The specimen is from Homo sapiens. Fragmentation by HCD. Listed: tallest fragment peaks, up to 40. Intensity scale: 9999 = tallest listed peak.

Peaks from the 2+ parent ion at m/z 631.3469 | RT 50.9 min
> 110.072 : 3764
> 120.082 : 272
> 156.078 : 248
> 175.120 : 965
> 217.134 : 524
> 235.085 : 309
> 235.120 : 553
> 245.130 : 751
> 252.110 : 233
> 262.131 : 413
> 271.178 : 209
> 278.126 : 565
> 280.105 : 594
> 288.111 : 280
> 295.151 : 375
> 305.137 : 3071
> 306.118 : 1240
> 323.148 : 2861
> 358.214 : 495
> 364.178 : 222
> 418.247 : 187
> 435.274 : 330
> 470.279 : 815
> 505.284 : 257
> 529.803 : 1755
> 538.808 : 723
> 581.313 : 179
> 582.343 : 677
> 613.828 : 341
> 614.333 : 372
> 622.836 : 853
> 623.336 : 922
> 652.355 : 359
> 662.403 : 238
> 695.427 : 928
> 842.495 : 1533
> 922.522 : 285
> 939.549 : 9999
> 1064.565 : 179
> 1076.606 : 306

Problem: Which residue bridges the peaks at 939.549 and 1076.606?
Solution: The interval measures 137.057 and matches histidine (H), residue mass 137.059.

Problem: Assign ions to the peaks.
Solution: 110.072 [imm H] | 120.082 [imm F] | 175.120 [y1] | 217.134 [int PF-CO] | 235.120 [int HP] | 245.130 [int PF] | 252.110 [int NH] | 271.178 [y2-NH3] | 295.151 [a3] | 305.137 [b3-H2O] | 306.118 [b3-NH3] | 323.148 [b3] | 358.214 [int PFL] | 418.247 [y3-NH3] | 435.274 [y3] | 470.279 [y7²⁺] | 505.284 [int PFLF] | 538.808 [y8²⁺] | 582.343 [y4] | 622.836 [p-NH3²⁺] | 623.336 [p-NH3²⁺ iso1] | 652.355 [int PFLFF] | 695.427 [y5] | 842.495 [y6] | 922.522 [y7-NH3] | 939.549 [y7] | 1076.606 [y8]

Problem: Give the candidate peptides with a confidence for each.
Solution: ANHPFLFFIR
ID confidence: almost certain, 99%

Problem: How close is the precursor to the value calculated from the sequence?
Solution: The m/z should be 631.3457 in theory, so the error is +2.0 ppm.